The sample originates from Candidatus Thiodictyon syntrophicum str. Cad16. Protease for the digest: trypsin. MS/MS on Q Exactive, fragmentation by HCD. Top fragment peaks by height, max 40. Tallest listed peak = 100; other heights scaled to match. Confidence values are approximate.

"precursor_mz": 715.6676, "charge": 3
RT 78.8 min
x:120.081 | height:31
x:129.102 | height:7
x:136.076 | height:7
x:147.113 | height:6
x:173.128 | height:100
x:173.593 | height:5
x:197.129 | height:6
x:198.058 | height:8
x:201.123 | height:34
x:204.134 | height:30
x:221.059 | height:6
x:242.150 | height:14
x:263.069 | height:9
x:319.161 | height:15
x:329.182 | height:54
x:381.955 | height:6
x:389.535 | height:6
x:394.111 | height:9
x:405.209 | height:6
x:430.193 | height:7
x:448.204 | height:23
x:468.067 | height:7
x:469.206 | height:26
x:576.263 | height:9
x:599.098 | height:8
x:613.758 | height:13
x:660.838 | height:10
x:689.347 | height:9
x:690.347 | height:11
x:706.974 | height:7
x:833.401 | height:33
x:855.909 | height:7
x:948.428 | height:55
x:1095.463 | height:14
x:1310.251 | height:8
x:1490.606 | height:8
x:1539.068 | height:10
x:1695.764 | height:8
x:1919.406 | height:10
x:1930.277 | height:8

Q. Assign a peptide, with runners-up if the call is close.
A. SIQLGFSSVMM[Oxidation]DGSLQEDGK
Probability: 95%

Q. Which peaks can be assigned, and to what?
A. imm. F 120.081; y(1)-H2O+ 129.102; y(1)+ 147.113; a(2)+ 173.128; b(2)+ 201.123; y(2)+ 204.134; internal IQ 242.150; internal M[Oxidation]D 263.069; y(3)+ 319.161; b(3)+ 329.182; internal MM[Oxidation]D 394.111; y(4)-H2O+ 430.193; y(4)+ 448.204; y(5)+ 576.263; y(11)++ 613.758; y(6)+ 689.347; y(8)+ 833.401; y(9)+ 948.428; y(10)+ 1095.463